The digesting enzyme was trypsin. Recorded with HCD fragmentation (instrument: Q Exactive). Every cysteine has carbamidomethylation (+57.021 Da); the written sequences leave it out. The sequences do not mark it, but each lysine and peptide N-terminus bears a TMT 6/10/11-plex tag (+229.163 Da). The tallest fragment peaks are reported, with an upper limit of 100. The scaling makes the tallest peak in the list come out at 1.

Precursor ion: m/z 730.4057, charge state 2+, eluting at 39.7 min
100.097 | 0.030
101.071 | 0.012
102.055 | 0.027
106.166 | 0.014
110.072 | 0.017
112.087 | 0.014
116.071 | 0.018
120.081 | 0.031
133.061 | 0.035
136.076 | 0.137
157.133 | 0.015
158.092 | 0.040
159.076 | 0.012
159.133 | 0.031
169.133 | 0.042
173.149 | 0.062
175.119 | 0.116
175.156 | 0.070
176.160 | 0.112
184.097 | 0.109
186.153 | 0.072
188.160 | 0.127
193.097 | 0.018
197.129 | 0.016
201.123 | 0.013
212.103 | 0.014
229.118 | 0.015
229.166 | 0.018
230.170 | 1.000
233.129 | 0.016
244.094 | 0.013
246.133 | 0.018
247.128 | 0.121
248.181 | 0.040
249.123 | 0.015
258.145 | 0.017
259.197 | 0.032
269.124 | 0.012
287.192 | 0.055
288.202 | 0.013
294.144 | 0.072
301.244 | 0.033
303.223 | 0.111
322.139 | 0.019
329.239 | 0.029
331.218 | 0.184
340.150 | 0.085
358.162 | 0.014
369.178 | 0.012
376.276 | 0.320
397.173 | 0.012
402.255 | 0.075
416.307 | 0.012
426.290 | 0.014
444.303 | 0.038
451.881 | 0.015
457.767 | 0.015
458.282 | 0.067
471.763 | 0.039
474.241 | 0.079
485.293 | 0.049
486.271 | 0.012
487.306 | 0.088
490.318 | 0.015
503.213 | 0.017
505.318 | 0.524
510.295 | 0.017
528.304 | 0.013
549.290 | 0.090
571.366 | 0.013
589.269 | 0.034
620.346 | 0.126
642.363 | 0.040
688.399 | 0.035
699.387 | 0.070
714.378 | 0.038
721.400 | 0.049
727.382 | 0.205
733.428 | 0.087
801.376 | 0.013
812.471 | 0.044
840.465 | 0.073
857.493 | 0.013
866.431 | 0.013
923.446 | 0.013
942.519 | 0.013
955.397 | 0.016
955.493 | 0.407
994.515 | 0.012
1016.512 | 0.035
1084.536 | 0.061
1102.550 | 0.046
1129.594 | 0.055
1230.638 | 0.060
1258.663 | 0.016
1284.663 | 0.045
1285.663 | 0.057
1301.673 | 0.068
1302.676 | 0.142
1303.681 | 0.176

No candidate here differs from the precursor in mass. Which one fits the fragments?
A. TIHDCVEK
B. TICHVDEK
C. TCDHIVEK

B

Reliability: high
Fragment ions: whole tag at 230.170, y(2)+ at 505.318, b(6)+ at 955.493, y(1)+ at 376.276, b(1)+ at 331.218, y(3)+ at 620.346, a(1)+ at 303.223, y(2)-H2O+ at 487.306, b(5)+ at 840.465, b(7)+ at 1084.536, y(7)+ at 1129.594, parent-H2O++ at 721.400, a(5)+ at 812.471, b(2)+ at 444.303, y(6)+ at 1016.512, imm E at 102.055, imm H at 110.072, b(2)-H2O+ at 426.290, a(2)+ at 416.307